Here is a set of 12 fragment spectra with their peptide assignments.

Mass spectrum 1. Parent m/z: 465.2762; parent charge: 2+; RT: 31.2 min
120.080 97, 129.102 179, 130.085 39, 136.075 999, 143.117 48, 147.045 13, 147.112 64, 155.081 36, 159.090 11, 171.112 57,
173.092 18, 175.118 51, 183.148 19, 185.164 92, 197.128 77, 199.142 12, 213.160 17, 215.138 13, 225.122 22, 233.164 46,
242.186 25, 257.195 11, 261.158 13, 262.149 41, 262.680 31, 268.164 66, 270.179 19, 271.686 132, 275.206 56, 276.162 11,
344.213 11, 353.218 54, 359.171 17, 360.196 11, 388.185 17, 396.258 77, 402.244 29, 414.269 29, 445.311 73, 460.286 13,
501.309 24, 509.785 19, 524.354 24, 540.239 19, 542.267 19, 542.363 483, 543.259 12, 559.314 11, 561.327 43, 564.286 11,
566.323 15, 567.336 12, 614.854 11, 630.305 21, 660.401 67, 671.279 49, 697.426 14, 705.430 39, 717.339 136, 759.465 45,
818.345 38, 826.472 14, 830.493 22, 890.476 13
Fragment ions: y1+ +K (147.112), y2+ +K (275.206), y4+ +GL (445.311), y5+ +P (542.363), y5++ (271.686), y6+ +Y (705.430), y6++ (353.218), b2+ +[Gln->pyro-Glu]-QL (225.122), b3+ +Y (388.185), y1-H2O+ (129.102), y1-NH3+ (130.085), y2-H2O+ (257.195), a2+ (197.128), internal-GL-CO (143.117), internal-PG (155.081), internal-GL (171.112), internal-LK (242.186), internal-PGL (268.164), internal-PGLK (396.258), immonium Y (136.075)
Proposed sequence: [Gln->pyro-Glu]-QLYPGLKK (confident)
Chemical formula: C45H72N10O11 | Calculated mass: 928.5382 Da | Cleavages seen: 5 of 7 | Measured neutral mass: 928.538 Da

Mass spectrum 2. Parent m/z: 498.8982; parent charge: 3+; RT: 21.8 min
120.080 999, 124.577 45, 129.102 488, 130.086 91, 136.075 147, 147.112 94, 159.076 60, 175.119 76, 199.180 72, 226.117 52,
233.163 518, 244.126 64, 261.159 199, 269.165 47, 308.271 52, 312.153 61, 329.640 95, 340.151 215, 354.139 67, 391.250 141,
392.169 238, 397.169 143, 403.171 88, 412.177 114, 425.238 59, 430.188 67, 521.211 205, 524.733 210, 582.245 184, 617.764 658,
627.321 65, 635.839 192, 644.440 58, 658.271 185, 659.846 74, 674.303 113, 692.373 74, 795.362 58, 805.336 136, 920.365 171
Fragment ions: y1+ +R (175.119), y3+ +GC[Carbamidomethyl] (392.169), y4+ +E (521.211), y5+ +H (658.271), y5++ (329.640), y6+ +F (805.336), y6++ (403.171), y7+ +D (920.365), y8++ +K (524.733), y9++ +D (582.245), y10++ +A (617.764), y10+++ (412.177), y11++ +L (674.303), b2+ +FL (261.159), a2+ (233.163), internal-DK (244.126), internal-ADKD (430.188), immonium F (120.080)
Proposed sequence: FLADKDFHEGC[Carbamidomethyl]R (confident)
Chemical formula: C65H95N19O20S | Calculated mass: 1493.6721 Da | Cleavages seen: 10 of 11 | Measured neutral mass: 1493.673 Da

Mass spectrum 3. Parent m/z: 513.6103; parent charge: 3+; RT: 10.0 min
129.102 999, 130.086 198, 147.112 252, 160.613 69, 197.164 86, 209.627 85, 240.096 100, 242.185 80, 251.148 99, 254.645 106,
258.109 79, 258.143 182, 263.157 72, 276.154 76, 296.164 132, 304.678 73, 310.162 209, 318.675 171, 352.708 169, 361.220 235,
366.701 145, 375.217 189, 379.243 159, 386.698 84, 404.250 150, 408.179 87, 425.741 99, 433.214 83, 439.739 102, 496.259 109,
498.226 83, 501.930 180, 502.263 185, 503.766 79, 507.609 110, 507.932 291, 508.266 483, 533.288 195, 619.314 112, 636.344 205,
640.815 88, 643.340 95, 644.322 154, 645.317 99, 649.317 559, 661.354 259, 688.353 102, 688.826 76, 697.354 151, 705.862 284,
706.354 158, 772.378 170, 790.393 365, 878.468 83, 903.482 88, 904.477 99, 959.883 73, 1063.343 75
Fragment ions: y1+ +K (147.112), y2+ +E (276.154), y3+ +K (404.250), y4+ +E (533.288), y5+ +Q (661.354), y6+ +E (790.393), y7+ +L (903.482), y10++ +HEQ (649.317), y10+++ (433.214), y11++ +L (705.862), b2+ +KL (242.185), b3+ +H (379.243), b4++ +E (254.645), b5+ +Q (636.344), b5++ (318.675), b6++ +L (375.217), b7+ +E (878.468), b7++ (439.739), b8++ +Q (503.766), y1-H2O+ (129.102), y1-NH3+ (130.086), y2-H2O+ (258.143), y5-H2O+ (643.340), y5-NH3+ (644.322), y6-H2O+ (772.378), y6-H2O++ (386.698), y10-NH3++ (640.815), y11-NH3++ (697.354), b5-NH3+ (619.314), b5-NH3++ (310.162), b6-NH3++ (366.701), b11-NH3++ (688.353), precursor-H2O+++ (507.609), precursor-NH3+++ (507.932), internal-EQ-H2O (240.096), internal-LH (251.148), internal-EQ (258.109), precursor-NH3+++ iso1 (508.266), y7+ iso1 (904.477)
Proposed sequence: KLHEQLEQEKEK (confident)
Chemical formula: C66H111N19O23 | Calculated mass: 1537.8100 Da | Cleavages seen: 11 of 11 | Measured neutral mass: 1537.809 Da

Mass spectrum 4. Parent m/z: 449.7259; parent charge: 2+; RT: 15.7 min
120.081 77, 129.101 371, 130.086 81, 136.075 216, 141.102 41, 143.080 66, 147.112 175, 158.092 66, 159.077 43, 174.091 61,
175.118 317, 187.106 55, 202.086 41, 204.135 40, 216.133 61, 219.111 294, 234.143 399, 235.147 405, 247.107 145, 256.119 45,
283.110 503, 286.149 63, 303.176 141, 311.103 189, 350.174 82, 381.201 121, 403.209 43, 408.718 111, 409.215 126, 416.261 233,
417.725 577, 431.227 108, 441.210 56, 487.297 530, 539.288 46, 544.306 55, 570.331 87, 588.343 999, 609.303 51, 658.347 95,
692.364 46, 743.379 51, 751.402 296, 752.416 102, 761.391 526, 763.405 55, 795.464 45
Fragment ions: y1+ +R (175.118), y2+ +Q (303.176), y3+ +L (416.261), y4+ +A (487.297), y5+ +T (588.343), y6+ +Y (751.402), b2+ +M[Oxidation]Y (311.103), y1-NH3+ (158.092), y2-NH3+ (286.149), y5-H2O+ (570.331), b2-CH4SO+ (247.107), a2+ (283.110), precursor-CH4SO++ (417.725), precursor-NH3++ (441.210), immonium Y (136.075)
Proposed sequence: M[Oxidation]YTALQR (confident)
Chemical formula: C38H63N11O12S | Calculated mass: 897.4378 Da | Cleavages seen: 6 of 6 | Measured neutral mass: 897.437 Da

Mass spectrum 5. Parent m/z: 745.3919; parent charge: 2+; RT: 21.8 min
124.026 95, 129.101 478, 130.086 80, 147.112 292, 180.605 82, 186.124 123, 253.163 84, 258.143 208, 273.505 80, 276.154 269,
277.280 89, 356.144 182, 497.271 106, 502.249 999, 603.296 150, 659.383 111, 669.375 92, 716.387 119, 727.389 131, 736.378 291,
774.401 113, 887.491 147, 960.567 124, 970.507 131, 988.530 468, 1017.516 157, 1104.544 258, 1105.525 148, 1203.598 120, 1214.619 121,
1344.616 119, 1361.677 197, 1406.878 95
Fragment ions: y1+ +K (147.112), y2+ +E (276.154), y4+ +PE (502.249), y5+ +T (603.296), y6+ +L (716.387), y9+ +SVD (1017.516), y10+ +S (1104.544), y11+ +V (1203.598), y13+ +GT (1361.677), b2+ +KG (186.124), b7+ (659.383), b8+ +D (774.401), b9+ +L (887.491), b10+ +T (988.530), b12+ +PE (1214.619), y1-H2O+ (129.101), y1-NH3+ (130.086), y2-H2O+ (258.143), b10-H2O+ (970.507), precursor-H2O++ (736.378), internal-PEE (356.144)
Proposed sequence: KGTVSSVDLTPEEK (confident)
Chemical formula: C63H108N16O25 | Calculated mass: 1488.7672 Da | Cleavages seen: 11 of 13 | Measured neutral mass: 1488.769 Da

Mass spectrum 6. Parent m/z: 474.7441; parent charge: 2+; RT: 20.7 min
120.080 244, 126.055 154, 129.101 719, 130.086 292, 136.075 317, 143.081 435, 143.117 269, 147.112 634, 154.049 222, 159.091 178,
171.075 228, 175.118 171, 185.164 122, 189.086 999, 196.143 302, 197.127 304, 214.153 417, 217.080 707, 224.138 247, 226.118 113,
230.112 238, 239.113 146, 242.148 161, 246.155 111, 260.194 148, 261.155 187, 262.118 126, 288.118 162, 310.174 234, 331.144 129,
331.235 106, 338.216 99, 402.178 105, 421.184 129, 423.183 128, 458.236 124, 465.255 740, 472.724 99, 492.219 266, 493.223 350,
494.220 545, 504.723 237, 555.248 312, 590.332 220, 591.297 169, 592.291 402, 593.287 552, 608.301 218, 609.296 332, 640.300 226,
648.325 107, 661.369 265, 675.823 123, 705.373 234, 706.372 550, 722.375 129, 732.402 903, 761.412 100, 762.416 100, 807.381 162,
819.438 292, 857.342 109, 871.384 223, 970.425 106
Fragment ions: y1+ +K (147.112), y2+ +L (260.194), y3+ +A (331.235), y5+ +MQ (590.332), y6+ +A (661.369), y7+ +A (732.402), b2+ +SE (217.080), b3+ +A (288.118), y1-H2O+ (129.101), y1-NH3+ (130.086), a2+ (189.086), internal-AMQ (331.144), internal-AAMQ (402.178)
Proposed sequence: SEAAMQALK (confident)
Chemical formula: C39H69N11O14S | Calculated mass: 947.4746 Da | Cleavages seen: 6 of 8 | Measured neutral mass: 947.474 Da

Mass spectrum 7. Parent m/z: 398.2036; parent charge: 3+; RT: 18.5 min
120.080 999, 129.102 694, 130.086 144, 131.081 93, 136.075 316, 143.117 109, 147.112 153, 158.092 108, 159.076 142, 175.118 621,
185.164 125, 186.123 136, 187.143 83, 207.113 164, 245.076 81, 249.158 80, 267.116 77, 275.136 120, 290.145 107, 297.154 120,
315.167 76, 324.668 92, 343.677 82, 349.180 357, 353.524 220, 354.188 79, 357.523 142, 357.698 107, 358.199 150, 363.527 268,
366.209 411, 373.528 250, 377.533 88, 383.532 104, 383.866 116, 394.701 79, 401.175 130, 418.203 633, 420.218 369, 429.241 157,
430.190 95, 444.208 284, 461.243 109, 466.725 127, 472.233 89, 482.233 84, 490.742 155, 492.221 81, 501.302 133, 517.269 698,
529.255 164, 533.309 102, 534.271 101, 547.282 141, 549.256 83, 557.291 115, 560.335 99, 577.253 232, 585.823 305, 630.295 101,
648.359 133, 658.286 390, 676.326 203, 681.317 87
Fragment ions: y1+ +R (175.118), y2+ +D (290.145), y3+ +Q (418.203), y4+ +V (517.269), b2+ +GK (186.123), b3+ +E (315.167), b4+ +D (430.190), b5+ +F (577.253), b6+ +V (676.326), y1-NH3+ (158.092), y3-NH3+ (401.175), b3-H2O+ (297.154), immonium F (120.080)
Proposed sequence: GKEDFVVQDR (confident)
Chemical formula: C51H81N15O18 | Calculated mass: 1191.5884 Da | Cleavages seen: 8 of 9 | Measured neutral mass: 1191.589 Da

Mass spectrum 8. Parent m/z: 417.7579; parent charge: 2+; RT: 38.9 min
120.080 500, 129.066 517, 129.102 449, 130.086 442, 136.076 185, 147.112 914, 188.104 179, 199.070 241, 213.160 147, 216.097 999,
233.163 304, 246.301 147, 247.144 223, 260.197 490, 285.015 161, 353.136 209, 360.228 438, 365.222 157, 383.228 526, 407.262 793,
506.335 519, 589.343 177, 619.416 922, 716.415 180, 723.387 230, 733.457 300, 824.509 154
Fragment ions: y1+ +K (147.112), y2+ +I (260.197), y3+ +F (407.262), y4+ +V (506.335), y5+ +L (619.416), y6+ +N (733.457), b2+ +TN (216.097), y1-H2O+ (129.102), y1-NH3+ (130.086), b2-NH3+ (199.070), a2+ (188.104), internal-LV (213.160), internal-VF (247.144), internal-LVF (360.228), immonium F (120.080)
Proposed sequence: TNLVFIK (confident)
Chemical formula: C40H67N9O10 | Calculated mass: 833.5011 Da | Cleavages seen: 6 of 6 | Measured neutral mass: 833.501 Da

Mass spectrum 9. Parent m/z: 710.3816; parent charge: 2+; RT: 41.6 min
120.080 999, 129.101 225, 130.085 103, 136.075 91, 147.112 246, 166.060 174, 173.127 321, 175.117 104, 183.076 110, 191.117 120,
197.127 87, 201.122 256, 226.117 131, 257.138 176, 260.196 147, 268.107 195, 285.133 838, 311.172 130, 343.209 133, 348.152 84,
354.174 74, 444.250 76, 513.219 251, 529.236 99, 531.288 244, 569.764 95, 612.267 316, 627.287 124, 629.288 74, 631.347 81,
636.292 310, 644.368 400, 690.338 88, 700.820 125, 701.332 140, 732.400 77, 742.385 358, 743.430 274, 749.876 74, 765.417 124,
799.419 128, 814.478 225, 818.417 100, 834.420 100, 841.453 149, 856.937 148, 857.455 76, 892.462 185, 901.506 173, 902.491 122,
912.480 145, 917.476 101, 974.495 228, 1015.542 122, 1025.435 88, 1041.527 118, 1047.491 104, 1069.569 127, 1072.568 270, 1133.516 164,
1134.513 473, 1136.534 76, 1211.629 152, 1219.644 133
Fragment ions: y1+ +R (175.117), y3+ +PA (343.209), y4+ +T (444.250), y5+ +S (531.288), y6+ +I (644.368), y7+ +V (743.430), y8+ +A (814.478), y9+ +S (901.506), y10+ +N (1015.542), y11+ +G (1072.568), y12+ +F (1219.644), b2+ +SL (201.122), a2+ (173.127), immonium F (120.080)
Proposed sequence: SLFGNSAVISTPAR (confident)
Chemical formula: C62H102N18O20 | Calculated mass: 1418.7518 Da | Cleavages seen: 11 of 13 | Measured neutral mass: 1418.749 Da

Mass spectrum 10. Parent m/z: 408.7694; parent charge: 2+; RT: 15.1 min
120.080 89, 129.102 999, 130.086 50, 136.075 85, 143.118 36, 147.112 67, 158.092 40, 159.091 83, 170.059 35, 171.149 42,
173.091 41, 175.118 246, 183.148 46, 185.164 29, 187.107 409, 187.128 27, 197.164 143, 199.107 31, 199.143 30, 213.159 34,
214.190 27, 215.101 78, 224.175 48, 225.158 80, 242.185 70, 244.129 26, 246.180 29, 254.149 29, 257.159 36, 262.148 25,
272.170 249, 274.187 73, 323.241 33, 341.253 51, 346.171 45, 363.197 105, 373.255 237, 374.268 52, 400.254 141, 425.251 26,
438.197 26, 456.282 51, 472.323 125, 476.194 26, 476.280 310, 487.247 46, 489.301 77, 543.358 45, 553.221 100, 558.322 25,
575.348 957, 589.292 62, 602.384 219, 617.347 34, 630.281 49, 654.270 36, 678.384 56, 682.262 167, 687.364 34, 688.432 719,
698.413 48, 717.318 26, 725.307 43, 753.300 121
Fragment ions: y1+ +R (175.118), y2+ +S (262.148), y3+ +T (363.197), y4+ +L (476.280), y5+ +V (575.348), y6+ +L (688.432), b2+ +KL (242.185), b3+ +V (341.253), y1-NH3+ (158.092), y3-NH3+ (346.171), y5-NH3+ (558.322), b2-H2O+ (224.175), b2-NH3+ (225.158), b3-H2O+ (323.241), a2+ (214.190), precursor-NH3++ (400.254)
Proposed sequence: KLVLTSR (confident)
Chemical formula: C36H69N11O10 | Calculated mass: 815.5229 Da | Cleavages seen: 6 of 6 | Measured neutral mass: 815.524 Da

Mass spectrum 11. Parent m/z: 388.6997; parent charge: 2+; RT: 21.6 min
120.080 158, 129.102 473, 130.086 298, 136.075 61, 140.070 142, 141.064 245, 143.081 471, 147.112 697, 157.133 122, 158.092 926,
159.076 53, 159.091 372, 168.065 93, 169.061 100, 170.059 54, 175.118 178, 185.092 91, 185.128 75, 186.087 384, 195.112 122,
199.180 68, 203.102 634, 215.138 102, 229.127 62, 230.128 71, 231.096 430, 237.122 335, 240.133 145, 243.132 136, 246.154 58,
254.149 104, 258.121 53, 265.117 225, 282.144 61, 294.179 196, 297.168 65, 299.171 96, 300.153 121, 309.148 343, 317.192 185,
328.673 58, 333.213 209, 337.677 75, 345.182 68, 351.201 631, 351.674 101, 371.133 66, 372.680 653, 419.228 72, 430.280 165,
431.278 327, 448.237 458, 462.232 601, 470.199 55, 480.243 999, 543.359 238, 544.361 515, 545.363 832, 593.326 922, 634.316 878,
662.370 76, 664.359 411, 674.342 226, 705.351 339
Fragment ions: y1+ +K (147.112), y3+ +SV (333.213), y4+ +D (448.237), y5+ +W (634.316), y6+ +A (705.351), b2+ +AA (143.081), y1-H2O+ (129.102), y1-NH3+ (130.086), y5-NH3++ (309.148), immonium W (159.091)
Proposed sequence: AAWDSVK (confident)
Chemical formula: C35H53N9O11 | Calculated mass: 775.3865 Da | Cleavages seen: 5 of 6 | Measured neutral mass: 775.385 Da

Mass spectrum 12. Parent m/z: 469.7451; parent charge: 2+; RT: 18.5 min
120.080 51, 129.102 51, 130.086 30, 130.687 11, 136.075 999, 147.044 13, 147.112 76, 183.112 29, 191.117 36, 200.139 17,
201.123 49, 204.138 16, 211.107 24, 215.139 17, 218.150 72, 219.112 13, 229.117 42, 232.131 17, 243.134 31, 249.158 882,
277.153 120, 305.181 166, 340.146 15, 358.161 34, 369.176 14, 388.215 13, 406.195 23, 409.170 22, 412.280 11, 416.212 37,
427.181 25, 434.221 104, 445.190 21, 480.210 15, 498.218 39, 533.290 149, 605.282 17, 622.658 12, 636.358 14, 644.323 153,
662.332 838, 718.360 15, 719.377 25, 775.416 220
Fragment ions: y1+ +K (147.112), y2+ +A (218.150), y3+ +S (305.181), y4+ +E (434.221), y5+ +V (533.290), y6+ +E (662.332), y7+ +I (775.416), y7++ (388.215), b2+ +YI (277.153), b3+ +E (406.195), y1-H2O+ (129.102), y1-NH3+ (130.086), y2-H2O+ (200.139), y2-NH3+ (201.123), y4-H2O+ (416.212), y6-H2O+ (644.323), a2+ (249.158), internal-EV-H2O (211.107), internal-IE-CO (215.139), internal-EV (229.117), internal-IE (243.134), internal-EVE-H2O (340.146), internal-EVE (358.161), internal-EVES (445.190), immonium Y (136.075)
Proposed sequence: YIEVESAK (confident)
Chemical formula: C42H67N9O15 | Calculated mass: 937.4757 Da | Cleavages seen: 7 of 7 | Measured neutral mass: 937.476 Da

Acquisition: This one is from Caenorhabditis elegans. Sample conditions: material: embryos; treatment: heat stress (26 °C); extract: GFP-Trap immunoprecipitation. Enzyme used for proteolysis: trypsin. Note that the data were acquired on Orbitrap Exploris 480 with HCD fragmentation.